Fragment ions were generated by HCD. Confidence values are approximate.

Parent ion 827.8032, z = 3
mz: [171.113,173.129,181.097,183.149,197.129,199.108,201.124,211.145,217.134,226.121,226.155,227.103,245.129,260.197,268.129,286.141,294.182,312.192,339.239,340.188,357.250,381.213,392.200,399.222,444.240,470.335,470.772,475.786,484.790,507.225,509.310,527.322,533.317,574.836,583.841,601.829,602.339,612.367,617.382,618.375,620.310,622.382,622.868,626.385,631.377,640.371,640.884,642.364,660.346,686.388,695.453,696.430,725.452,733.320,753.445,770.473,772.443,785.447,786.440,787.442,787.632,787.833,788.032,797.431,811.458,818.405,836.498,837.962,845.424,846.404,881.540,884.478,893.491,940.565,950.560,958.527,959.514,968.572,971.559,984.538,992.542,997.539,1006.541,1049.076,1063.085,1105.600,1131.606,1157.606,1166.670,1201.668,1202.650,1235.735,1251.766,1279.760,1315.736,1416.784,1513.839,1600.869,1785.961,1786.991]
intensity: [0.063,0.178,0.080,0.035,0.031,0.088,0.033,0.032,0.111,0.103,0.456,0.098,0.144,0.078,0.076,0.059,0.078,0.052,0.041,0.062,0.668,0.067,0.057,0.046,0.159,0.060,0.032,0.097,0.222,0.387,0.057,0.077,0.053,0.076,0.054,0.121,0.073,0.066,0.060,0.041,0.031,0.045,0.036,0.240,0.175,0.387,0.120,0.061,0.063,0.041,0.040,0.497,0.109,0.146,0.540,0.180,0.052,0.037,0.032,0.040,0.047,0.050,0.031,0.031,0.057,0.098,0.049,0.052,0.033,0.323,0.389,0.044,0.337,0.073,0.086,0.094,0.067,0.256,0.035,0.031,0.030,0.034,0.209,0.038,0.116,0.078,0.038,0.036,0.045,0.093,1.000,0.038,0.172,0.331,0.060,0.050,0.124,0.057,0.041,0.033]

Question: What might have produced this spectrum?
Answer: GRVMPVLKSPTIPFFDPQ[Deamidated]IPKL, confident

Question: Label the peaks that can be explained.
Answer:
171.113	internal PT-CO
181.097	internal PT-H2O
183.149	internal IP-CO
197.129	internal PV
199.108	internal PT
211.145	internal IP
217.134	internal PF-CO
226.155	internal PK
227.103	internal PQ[Deamidated]
245.129	internal PF
260.197	y(2)+
268.129	internal SPT-H2O
286.141	internal SPT
294.182	internal PTI-H2O
312.192	internal PTI
339.239	y(3)-H2O+
340.188	internal PQ[Deamidated]I
357.250	y(3)+
392.200	internal PFF
399.222	internal SPTI
444.240	b(4)+
470.335	y(4)+
475.786	b(9)-H2O++
484.790	b(9)++
507.225	internal PFFD
533.317	b(10)++
574.836	b(11)-H2O++
583.841	b(11)++
601.829	y(10)++
631.377	b(12)-H2O++
696.430	y(6)+
725.452	a(7)+
733.320	internal PFFDPQ[Deamidated]
753.445	b(7)+
811.458	y(7)+
881.540	b(8)+
893.491	b(16)++
950.560	b(9)-H2O+
958.527	y(8)+
968.572	b(9)+
997.539	b(18)-H2O++
1006.541	b(18)++
1063.085	b(19)++
1105.600	y(9)+
1166.670	b(11)+
1202.650	y(10)+
1251.766	a(12)+
1279.760	b(12)+
1315.736	y(11)+
1416.784	y(12)+
1513.839	y(13)+
1600.869	y(14)+
1785.961	b(16)+

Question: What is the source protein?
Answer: Beta-casein (CSN2, P05814), residues 112 to 133.

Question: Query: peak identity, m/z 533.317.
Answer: m/z 533.317 is labelled b(10)++, which refers to the first 10 residues (GRVMPVLKSP), charge 2+.

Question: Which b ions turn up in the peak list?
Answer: b4, b7, b8, b9, b10, b11, b12, b16, b18 and b19.

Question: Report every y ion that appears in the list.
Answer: y2, y3, y4, y6, y7, y8, y9, y10, y11, y12, y13 and y14.